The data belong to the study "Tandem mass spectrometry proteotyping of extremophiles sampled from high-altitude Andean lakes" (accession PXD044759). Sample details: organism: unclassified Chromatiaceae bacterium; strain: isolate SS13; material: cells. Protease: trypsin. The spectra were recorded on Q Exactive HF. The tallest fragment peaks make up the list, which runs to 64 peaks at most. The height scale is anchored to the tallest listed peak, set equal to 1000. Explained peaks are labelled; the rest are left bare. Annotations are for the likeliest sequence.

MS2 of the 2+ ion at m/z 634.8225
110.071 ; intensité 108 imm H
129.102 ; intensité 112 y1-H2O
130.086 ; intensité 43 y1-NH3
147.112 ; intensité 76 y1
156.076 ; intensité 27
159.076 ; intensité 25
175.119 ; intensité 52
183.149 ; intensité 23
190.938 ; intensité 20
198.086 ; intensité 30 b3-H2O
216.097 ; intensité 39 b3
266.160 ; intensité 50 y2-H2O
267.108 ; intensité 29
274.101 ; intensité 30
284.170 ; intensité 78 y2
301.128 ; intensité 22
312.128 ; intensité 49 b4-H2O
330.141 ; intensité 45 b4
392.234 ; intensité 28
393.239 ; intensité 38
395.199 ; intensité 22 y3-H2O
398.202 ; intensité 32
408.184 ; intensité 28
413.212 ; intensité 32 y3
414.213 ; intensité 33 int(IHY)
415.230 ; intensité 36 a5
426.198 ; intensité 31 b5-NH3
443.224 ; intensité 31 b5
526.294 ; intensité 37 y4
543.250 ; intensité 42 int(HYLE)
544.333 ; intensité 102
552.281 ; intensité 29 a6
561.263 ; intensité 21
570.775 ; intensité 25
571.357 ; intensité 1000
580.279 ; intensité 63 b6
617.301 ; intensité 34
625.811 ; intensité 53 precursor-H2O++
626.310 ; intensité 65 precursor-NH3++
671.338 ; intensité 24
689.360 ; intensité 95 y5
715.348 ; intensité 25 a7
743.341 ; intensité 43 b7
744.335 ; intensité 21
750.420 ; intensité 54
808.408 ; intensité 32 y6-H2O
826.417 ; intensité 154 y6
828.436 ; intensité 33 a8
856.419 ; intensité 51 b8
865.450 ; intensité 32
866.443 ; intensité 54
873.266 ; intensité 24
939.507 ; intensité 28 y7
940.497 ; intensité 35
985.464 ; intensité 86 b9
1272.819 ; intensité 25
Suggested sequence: GGTNIHYLEHK
How sure: almost certain, 99%
Precursor neutral mass: 1267.630 Da
Order taken from the database: G1-T3